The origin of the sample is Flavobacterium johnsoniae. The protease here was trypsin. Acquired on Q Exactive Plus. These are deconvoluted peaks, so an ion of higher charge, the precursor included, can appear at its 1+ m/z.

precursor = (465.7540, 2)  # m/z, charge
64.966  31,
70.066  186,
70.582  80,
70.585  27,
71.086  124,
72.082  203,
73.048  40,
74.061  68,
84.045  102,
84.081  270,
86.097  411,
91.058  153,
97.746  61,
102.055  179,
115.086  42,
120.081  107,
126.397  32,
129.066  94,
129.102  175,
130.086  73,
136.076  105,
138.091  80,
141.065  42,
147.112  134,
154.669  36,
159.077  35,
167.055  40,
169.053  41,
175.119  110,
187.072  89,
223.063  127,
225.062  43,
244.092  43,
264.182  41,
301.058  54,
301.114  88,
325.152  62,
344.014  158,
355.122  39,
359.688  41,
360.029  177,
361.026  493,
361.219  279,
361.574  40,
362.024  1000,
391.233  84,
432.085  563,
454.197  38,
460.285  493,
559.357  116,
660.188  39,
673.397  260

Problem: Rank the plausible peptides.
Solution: {"AGENVVSVR": 0.99}

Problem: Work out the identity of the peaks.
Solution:
- 72.082: Imm-V
- 84.045: Imm-E-H2O
- 102.055: Imm-E
- 129.066: b2
- 175.119: y1
- 301.114: GEN internal
- 355.122: b4-NH3
- 361.219: y3
- 460.285: y4
- 559.357: y5
- 673.397: y6